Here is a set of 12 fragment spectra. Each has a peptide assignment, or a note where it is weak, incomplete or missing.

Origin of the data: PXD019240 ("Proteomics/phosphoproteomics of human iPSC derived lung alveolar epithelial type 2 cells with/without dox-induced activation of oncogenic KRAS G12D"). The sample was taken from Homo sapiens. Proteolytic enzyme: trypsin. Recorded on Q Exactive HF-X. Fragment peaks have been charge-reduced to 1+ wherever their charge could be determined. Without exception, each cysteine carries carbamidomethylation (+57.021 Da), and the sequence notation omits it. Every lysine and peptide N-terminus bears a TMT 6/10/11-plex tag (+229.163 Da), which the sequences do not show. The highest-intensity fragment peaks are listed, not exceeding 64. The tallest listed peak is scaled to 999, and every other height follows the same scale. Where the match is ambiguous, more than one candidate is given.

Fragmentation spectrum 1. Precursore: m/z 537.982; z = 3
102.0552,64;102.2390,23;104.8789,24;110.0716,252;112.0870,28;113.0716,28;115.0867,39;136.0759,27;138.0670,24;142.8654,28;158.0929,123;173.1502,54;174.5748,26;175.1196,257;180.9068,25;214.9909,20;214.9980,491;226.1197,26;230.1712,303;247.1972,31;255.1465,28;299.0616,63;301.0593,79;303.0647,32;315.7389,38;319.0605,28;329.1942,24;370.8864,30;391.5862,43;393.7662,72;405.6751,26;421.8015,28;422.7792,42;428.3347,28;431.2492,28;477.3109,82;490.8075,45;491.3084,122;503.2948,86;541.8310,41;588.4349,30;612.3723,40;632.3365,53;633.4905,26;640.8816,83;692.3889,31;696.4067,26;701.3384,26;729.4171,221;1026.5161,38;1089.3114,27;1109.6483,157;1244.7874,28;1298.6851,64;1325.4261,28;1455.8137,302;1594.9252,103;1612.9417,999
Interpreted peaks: 175.1196 -> y1 | 503.2948 -> y5 | 632.3365 -> y6 | 393.7662 -> b3^2+ | 490.8075 -> b5^2+ | 1109.6483 -> b6 | 158.0929 -> y1-NH3 | 102.0552 -> imm. E | 110.0716 -> imm. H | 112.0870 -> imm. R-NH3 | 230.1712 -> tag ion
Peptide: KAQGHELGASR
ID confidence: 90%
Explained intensity: 28%
Source protein: Choline dehydrogenase, mitochondrial (CHDH, Q8NE62)
Species: Homo sapiens

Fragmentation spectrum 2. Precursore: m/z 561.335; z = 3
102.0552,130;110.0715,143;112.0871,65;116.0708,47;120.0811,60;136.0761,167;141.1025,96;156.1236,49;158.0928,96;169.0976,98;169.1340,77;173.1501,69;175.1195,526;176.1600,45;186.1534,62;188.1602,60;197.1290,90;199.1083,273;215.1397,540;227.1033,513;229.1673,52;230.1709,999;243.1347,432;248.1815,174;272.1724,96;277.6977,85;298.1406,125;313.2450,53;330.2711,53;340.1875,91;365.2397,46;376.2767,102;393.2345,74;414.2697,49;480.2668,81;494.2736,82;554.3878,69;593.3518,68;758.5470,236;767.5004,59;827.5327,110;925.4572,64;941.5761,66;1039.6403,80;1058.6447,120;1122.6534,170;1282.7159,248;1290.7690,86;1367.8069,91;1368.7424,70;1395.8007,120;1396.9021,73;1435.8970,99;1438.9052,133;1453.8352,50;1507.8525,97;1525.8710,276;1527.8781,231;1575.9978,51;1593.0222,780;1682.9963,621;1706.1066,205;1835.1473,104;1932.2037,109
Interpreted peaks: 175.1195 -> y1 | 758.5470 -> y4 | 393.2345 -> b1 | 480.2668 -> b2 | 593.3518 -> b3 | 158.0928 -> y1-NH3 | 365.2397 -> a1 | 102.0552 -> imm. E | 112.0871 -> imm. R-NH3 | 136.0761 -> imm. Y | 230.1709 -> tag ion
Peptide: YSLSEDKLIR
ID confidence: 90%
Explained intensity: 24%

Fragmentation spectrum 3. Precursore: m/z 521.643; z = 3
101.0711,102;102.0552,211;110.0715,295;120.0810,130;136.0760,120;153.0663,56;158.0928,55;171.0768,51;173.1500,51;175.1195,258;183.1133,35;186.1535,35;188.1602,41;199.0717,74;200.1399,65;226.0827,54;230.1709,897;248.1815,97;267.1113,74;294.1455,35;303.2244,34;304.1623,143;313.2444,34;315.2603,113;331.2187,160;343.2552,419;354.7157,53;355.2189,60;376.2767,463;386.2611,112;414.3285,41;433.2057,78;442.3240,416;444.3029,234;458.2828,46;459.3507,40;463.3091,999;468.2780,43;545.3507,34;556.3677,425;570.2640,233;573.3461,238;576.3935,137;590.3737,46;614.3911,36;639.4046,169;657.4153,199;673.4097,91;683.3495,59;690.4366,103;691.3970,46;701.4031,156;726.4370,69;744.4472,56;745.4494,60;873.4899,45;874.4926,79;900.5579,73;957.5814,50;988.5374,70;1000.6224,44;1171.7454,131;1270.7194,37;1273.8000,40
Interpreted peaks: 376.2767 -> y1 | 463.3091 -> y2 | 576.3935 -> y3 | 690.4366 -> y4 | 343.2552 -> b1 | 442.3240 -> b2 | 556.3677 -> b3 | 657.4153 -> b4 | 744.4472 -> b5 | 873.4899 -> b6 | 673.4097 -> y4-NH3 | 639.4046 -> b4-H2O | 726.4370 -> b5-H2O | 315.2603 -> a1 | 414.3285 -> a2 | 102.0552 -> imm. E | 230.1709 -> tag ion
Peptide: LVNTSENLSK
ID confidence: 99%
Explained intensity: 54%
Source protein: Vesicle transport through interaction with t-SNAREs homolog 1B (VTI1B, Q9UEU0)
Species: Homo sapiens

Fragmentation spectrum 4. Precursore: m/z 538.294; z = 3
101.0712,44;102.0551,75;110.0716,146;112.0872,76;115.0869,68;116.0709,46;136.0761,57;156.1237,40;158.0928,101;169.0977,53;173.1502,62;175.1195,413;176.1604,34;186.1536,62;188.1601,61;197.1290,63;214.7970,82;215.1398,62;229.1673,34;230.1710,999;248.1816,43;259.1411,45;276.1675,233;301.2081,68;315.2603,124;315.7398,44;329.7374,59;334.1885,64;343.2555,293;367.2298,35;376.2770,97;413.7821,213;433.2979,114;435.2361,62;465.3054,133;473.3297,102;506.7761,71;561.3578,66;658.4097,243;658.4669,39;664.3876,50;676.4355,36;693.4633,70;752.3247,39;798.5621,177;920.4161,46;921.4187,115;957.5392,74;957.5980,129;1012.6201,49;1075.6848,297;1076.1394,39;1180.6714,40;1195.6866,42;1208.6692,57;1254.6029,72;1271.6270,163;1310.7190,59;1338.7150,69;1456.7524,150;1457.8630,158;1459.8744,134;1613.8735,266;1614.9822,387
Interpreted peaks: 175.1195 -> y1 | 276.1675 -> y2 | 752.3247 -> y6 | 920.4161 -> y8 | 343.2555 -> b1 | 693.4633 -> b4 | 1208.6692 -> b9 | 158.0928 -> y1-NH3 | 259.1411 -> y2-NH3 | 676.4355 -> b4-NH3 | 315.2603 -> a1 | 1180.6714 -> a9 | 102.0551 -> imm. E | 112.0872 -> imm. R-NH3 | 230.1710 -> tag ion
Peptide: LPPRPAMSEETR
ID confidence: 99%
Explained intensity: 36%
Source protein: Golgin subfamily A member 2 (GOLGA2, Q08379)
Species: Homo sapiens

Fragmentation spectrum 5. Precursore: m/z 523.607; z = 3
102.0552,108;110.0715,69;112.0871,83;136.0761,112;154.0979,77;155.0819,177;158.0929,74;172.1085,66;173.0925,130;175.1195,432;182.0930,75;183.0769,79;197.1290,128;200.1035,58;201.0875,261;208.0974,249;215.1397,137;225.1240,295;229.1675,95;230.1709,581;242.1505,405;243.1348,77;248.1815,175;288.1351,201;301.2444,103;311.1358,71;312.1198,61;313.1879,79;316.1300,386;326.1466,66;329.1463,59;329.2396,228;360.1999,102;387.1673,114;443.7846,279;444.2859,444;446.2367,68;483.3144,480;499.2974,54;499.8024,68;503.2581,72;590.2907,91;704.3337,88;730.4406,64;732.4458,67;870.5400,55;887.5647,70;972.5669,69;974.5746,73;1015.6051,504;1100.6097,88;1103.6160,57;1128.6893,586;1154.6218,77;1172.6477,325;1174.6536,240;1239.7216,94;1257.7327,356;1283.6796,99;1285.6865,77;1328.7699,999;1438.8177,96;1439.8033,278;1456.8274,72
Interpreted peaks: 175.1195 -> y1 | 446.2367 -> y4 | 503.2581 -> y5 | 590.2907 -> y6 | 704.3337 -> y7 | 329.2396 -> b1 | 483.3144 -> b3 | 158.0929 -> y1-NH3 | 301.2444 -> a1 | 112.0871 -> imm. R-NH3 | 230.1709 -> tag ion
Peptide: VPGPMGPNSGPSSR
ID confidence: 90%
Explained intensity: 20%
Source protein: Decreased expression in renal and prostate cancer protein (DERPC, P0CG12)
Species: Homo sapiens

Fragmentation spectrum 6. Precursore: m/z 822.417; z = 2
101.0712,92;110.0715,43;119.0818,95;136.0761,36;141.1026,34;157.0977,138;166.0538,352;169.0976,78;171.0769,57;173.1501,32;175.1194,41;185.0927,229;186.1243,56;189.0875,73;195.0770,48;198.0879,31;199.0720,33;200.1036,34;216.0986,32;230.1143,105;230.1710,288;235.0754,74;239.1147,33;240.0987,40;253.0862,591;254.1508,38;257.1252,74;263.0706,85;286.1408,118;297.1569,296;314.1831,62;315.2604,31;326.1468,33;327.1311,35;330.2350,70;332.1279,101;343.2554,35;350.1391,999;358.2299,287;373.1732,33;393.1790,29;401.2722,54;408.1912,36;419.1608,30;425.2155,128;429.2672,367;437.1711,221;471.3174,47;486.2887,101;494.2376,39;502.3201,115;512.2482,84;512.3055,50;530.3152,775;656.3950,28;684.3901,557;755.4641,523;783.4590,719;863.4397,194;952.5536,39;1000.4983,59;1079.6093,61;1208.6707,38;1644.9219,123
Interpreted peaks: 166.0538 -> y1 | 253.0862 -> y2 | 350.1391 -> y3 | 437.1711 -> y4 | 358.2299 -> b1 | 429.2672 -> b2 | 530.3152 -> b3 | 684.3901 -> b5 | 783.4590 -> b6 | 1079.6093 -> b9 | 189.0875 -> y2-CH4SO | 235.0754 -> y2-H2O | 286.1408 -> y3-CH4SO | 332.1279 -> y3-H2O | 373.1732 -> y4-CH4SO | 419.1608 -> y4-H2O | 512.3055 -> b3-H2O | 330.2350 -> a1 | 401.2722 -> a2 | 502.3201 -> a3 | 656.3950 -> a5 | 755.4641 -> a6 | 141.1026 -> int(PA-CO) | 157.0977 -> int(GV) | 169.0976 -> int(PA) | 185.0927 -> int(SP) | 198.0879 -> int(QS-H2O) | 200.1036 -> int(AQ) | 216.0986 -> int(QS) | 254.1508 -> int(PGV) | 257.1252 -> int(QQ) | 297.1569 -> int(PAQ) | 425.2155 -> int(PAQQ) | 512.2482 -> int(PAQQS) | 101.0712 -> imm. Q | 230.1710 -> tag ion
Peptide: QATPGVPAQQSPSM[Oxidation]
ID confidence: 99%
Explained intensity: 83%
Source protein: Lysine-specific histone demethylase 1A (KDM1A, O60341)
Species: Homo sapiens

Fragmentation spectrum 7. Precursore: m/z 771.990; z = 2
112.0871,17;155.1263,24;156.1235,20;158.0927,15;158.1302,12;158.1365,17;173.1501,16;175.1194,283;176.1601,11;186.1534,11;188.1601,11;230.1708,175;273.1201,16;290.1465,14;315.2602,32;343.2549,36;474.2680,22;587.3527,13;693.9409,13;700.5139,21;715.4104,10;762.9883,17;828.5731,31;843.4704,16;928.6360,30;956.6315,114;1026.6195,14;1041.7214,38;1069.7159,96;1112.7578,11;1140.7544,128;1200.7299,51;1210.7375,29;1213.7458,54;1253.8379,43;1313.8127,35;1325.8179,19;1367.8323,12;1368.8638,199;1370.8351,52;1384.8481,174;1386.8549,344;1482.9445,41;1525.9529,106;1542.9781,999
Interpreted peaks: 175.1194 -> y1 | 290.1465 -> y2 | 474.2680 -> y4 | 587.3527 -> y5 | 715.4104 -> y6 | 843.4704 -> y7 | 1200.7299 -> y8 | 343.2549 -> b1 | 700.5139 -> b2 | 828.5731 -> b3 | 956.6315 -> b4 | 1069.7159 -> b5 | 1140.7544 -> b6 | 1253.8379 -> b7 | 1368.8638 -> b8 | 158.0927 -> y1-NH3 | 273.1201 -> y2-NH3 | 315.2602 -> a1 | 928.6360 -> a4 | 1041.7214 -> a5 | 1112.7578 -> a6 | 762.9883 -> prec-H2O^2+ | 1542.9781 -> prec | 112.0871 -> imm. R-NH3 | 230.1708 -> tag ion
Peptide: IKQQIALDR
ID confidence: 99%
Explained intensity: 71%
Source protein: UBX domain-containing protein 4 (UBXN4, Q92575)
Species: Homo sapiens

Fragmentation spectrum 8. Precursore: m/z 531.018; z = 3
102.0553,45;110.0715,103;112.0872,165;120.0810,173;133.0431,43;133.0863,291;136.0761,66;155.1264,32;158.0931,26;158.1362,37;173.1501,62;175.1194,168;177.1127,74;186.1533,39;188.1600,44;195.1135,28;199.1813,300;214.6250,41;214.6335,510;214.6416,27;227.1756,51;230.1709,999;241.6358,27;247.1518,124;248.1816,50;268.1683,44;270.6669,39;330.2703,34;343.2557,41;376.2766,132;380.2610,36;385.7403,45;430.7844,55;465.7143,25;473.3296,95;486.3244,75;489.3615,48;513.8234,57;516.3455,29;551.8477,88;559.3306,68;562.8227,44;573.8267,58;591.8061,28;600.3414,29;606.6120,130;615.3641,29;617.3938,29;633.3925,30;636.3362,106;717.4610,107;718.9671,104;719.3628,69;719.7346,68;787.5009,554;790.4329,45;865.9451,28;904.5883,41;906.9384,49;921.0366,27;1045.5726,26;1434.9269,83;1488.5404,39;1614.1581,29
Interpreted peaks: 376.2766 -> y1 | 489.3615 -> y2 | 380.2610 -> b3^2+ | 430.7844 -> b4^2+ | 551.8477 -> b6^2+ | 102.0553 -> imm. E | 230.1709 -> tag ion
Peptide: TKATIELK
ID confidence: 90%
Explained intensity: 23%
Source protein: SWI/SNF-related matrix-associated actin-dependent regulator of chromatin subfamily A member 4 (SMARCA4, P51532)
Species: Homo sapiens

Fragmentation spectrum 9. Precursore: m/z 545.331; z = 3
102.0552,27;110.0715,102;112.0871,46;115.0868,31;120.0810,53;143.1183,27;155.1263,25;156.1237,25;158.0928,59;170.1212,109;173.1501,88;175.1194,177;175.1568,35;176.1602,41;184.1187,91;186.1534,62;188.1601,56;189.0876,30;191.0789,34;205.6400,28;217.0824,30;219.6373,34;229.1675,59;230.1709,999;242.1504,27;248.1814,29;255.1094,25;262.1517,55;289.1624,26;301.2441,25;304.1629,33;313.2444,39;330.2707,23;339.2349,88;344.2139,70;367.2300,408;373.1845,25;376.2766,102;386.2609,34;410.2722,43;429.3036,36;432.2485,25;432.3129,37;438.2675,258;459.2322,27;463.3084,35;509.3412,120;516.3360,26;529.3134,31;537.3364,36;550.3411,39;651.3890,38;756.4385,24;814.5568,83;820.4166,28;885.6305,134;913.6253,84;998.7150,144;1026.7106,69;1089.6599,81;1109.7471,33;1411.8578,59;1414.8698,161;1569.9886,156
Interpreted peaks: 175.1194 -> y1 | 289.1624 -> y2 | 344.2139 -> b1 | 814.5568 -> b3 | 913.6253 -> b4 | 1026.7106 -> b5 | 158.0928 -> y1-NH3 | 373.1845 -> y3-NH3 | 756.4385 -> y7-CH4SO | 1109.7471 -> b6-CH4SO | 429.3036 -> a2 | 885.6305 -> a4 | 998.7150 -> a5 | 112.0871 -> imm. R-NH3 | 230.1709 -> tag ion
Peptide: NIKVIM[Oxidation]ATNR
ID confidence: 45%
Competing matches: NIKVLM[Oxidation]ATNR (prob. 45%)

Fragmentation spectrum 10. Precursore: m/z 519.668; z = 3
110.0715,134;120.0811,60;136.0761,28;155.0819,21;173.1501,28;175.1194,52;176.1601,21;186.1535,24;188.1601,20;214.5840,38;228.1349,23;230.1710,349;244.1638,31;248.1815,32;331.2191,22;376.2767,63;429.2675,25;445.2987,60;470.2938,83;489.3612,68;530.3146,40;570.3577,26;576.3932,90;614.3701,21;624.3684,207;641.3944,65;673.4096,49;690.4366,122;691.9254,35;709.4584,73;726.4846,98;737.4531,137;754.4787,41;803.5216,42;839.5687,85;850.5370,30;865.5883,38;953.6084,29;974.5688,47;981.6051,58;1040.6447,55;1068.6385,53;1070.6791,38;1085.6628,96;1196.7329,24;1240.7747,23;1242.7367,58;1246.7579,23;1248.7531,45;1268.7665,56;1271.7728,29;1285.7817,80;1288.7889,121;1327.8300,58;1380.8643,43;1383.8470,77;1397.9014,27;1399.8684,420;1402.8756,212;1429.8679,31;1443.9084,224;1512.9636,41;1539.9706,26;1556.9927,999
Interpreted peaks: 489.3612 -> y2 | 576.3932 -> y3 | 690.4366 -> y4 | 803.5216 -> y5 | 1070.6791 -> y8 | 331.2191 -> b1 | 244.1638 -> b2^2+ | 641.3944 -> b4 | 754.4787 -> b5 | 981.6051 -> b7 | 1068.6385 -> b8 | 673.4096 -> y4-NH3 | 470.2938 -> b2-NH3 | 624.3684 -> b4-NH3 | 737.4531 -> b5-NH3 | 850.5370 -> b6-NH3 | 726.4846 -> a5 | 953.6084 -> a7 | 1040.6447 -> a8 | 1556.9927 -> prec | 230.1710 -> tag ion
Peptide: TRPGLLNSKL
ID confidence: 99%
Explained intensity: 50%
Source protein: Lon protease homolog 2, peroxisomal (LONP2, Q86WA8)
Species: Homo sapiens

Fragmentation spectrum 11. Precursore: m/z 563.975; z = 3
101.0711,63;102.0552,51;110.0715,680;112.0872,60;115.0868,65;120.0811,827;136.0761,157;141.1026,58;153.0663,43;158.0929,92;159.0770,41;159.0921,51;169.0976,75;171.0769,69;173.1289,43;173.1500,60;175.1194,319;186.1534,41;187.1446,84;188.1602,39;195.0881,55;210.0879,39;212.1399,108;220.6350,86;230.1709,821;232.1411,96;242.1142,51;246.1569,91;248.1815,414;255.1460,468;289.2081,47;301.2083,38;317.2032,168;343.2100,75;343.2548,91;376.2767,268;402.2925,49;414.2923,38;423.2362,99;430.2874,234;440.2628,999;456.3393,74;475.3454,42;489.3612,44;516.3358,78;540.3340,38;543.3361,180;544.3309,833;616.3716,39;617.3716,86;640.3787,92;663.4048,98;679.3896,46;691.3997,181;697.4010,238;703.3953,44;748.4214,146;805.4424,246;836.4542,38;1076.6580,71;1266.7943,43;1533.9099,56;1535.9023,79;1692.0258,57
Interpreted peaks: 175.1194 -> y1 | 343.2100 -> y3 | 440.2628 -> y4 | 220.6350 -> y4^2+ | 640.3787 -> y6 | 697.4010 -> y7 | 317.2032 -> b1 | 430.2874 -> b2 | 544.3309 -> b3 | 691.3997 -> b4 | 748.4214 -> b5 | 805.4424 -> b6 | 158.0929 -> y1-NH3 | 255.1460 -> y2-NH3 | 423.2362 -> y4-NH3 | 679.3896 -> y7-H2O | 289.2081 -> a1 | 402.2925 -> a2 | 516.3358 -> a3 | 663.4048 -> a4 | 141.1026 -> int(PA-CO) | 159.0770 -> int(TG) | 169.0976 -> int(PA) | 112.0872 -> imm. R-NH3 | 120.0811 -> imm. F | 230.1709 -> tag ion
Peptide: SLNFGGSTGTVPAPR
ID confidence: 99%
Explained intensity: 64%
Source protein: S phase cyclin A-associated protein in the endoplasmic reticulum (SCAPER, Q9BY12)
Species: Homo sapiens

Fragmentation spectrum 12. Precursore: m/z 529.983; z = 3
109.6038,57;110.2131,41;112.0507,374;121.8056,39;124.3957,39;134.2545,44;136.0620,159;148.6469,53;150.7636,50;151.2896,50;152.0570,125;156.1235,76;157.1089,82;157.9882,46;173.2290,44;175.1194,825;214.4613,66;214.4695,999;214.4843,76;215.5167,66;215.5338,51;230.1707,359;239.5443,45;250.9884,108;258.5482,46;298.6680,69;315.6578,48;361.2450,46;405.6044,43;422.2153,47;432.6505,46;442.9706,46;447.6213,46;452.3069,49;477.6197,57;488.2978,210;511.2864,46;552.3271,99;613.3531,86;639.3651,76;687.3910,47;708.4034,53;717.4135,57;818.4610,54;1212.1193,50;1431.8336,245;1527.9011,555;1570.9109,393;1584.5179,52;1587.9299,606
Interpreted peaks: 175.1194 -> y1 | 613.3531 -> y5 | 488.2978 -> b5^2+ | 552.3271 -> b6^2+ | 157.1089 -> y1-H2O | 298.6680 -> y5-NH3^2+ | 1587.9299 -> prec | 230.1707 -> tag ion
Peptide: SVSKDQPGRR
ID confidence: 90%
Explained intensity: 33%
Source protein: Coiled-coil domain-containing protein 137 (CCDC137, Q6PK04)
Species: Homo sapiens